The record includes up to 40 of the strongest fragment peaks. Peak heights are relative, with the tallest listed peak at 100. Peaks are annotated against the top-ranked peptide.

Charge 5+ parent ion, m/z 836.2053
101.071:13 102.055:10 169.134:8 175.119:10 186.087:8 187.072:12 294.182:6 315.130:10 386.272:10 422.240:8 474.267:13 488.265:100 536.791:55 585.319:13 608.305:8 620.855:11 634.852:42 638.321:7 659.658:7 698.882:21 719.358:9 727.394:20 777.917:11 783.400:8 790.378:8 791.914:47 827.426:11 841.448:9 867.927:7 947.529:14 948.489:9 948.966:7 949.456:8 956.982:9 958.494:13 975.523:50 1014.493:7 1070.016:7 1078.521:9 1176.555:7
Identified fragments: 175.12 is y1, 867.93 is y15^2+, 659.66 is y17^3+, 386.27 is b1, 975.52 is b6, 488.27 is b6^2+, 536.79 is b7^2+, 585.32 is b8^2+, 634.85 is b9^2+, 698.88 is b10^2+, 727.39 is b11^2+, 791.91 is b12^2+, 841.45 is b13^2+, 638.32 is y10-NH3^2+, 422.24 is b5-H2O^2+, 958.49 is b6-NH3, 783.40 is b12-NH3^2+, 947.53 is a6, 186.09 is internal-QG, 187.07 is internal-GE, 294.18 is internal-PPV, 315.13 is internal-QGE, 608.31 is internal-PPVQGE, 101.07 is Imm-Q, 102.06 is Imm-E
Ranked matches: {"[TMT6plex]-RPQYSNPPVQGEVM[Oxidation]EGADNQGAGEQGRPVRQNM[Oxidation]YR": "probable, 90%"}
Modified residues: a TMT 6/10/11-plex tag on the N-terminus, oxidation on M14 and oxidation on M33; Mass error: +2.0 ppm; Cleavages seen: 12 of 34; From protein: Y-box-binding protein 1 (Ybx1, P62960); Location: 203-237; Taxon: Mus musculus; Observed mass: 4175.990 Da

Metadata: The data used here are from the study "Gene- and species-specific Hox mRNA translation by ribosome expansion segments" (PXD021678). This sample is of Mus musculus origin. Sample conditions: strain: C3H/10T1/2; material: cell lysate; extract: 4xS1m aptamer RNA pulldown, RNase A eluate. Digestion was done with trypsin. Recorded with HCD fragmentation (instrument: LTQ Orbitrap Elite).